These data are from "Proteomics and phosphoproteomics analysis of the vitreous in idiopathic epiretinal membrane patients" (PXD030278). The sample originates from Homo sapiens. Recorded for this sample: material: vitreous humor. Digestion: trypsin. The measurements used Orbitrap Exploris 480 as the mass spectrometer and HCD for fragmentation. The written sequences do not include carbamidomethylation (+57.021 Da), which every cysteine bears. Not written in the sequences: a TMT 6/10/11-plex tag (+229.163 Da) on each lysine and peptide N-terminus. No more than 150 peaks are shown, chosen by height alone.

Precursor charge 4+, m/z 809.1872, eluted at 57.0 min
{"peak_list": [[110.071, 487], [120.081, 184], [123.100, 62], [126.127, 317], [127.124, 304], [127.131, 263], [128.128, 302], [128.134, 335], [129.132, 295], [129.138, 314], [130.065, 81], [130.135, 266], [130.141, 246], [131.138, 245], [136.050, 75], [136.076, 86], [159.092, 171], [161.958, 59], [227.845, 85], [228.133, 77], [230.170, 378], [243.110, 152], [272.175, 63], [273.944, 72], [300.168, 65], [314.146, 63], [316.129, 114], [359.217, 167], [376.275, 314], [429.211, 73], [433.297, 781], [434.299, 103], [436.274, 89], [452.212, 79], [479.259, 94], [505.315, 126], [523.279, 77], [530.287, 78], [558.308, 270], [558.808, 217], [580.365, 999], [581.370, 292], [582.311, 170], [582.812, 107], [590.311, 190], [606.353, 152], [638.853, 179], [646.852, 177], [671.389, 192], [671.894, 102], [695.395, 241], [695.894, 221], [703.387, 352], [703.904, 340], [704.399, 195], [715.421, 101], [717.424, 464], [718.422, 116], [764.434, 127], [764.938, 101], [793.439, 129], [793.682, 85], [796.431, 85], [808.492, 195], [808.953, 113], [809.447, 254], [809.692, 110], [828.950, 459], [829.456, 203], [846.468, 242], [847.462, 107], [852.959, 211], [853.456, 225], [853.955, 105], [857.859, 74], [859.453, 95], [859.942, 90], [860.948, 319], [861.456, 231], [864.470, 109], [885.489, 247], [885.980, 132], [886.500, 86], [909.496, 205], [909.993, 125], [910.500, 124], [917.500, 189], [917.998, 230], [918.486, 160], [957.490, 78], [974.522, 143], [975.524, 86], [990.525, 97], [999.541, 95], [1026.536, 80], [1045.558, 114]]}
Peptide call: SM(+15.99)GGKEDLIWELLNQAQEHFGK
Confidence: 0.98
Other contenders: n/a
Chemical formula: C136[13C]12H232N33[15N]3O42S; Monoisotopic mass: 3232.7159 Da; Cleavages seen: 13 of 21; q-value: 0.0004; Taxon: Homo sapiens; Precursor neutral mass: 3232.720 Da; Residues whose order the peaks leave open: S1-D7, L13-Q15
Marked peaks:
376.275 y1 +K
433.297 y2 +G
580.365 y3 +F
717.424 y4 +H
359.217 y4^2
846.468 y5 +E
974.522 y6 +Q
1045.558 y7 +A
523.279 y7^2
590.311 b7^2
646.852 b8^2 +L
703.387 b9^2 +I
796.431 b10^2 +W
860.948 b11^2 +E
917.500 b12^2 +L
957.490 y6-NH3
479.259 y6-NH3^2
228.133 int. LN
243.110 int. NQ
272.175 int. IW-CO
300.168 int. IW
314.146 int. NQA
316.129 int. WE
429.211 int. IWE
715.421 int. KEDL
110.071 immonium H
120.081 immonium F
159.092 immonium W
230.170 whole tag
126.127 reporter
127.124 reporter
127.131 reporter
128.128 reporter
128.134 reporter
129.132 reporter
129.138 reporter
130.135 reporter
130.141 reporter
131.138 reporter
434.299 y2+i
581.370 y3+i
718.422 y4+i
861.456 b11^2+i
917.998 b12^2+i
975.524 y6+i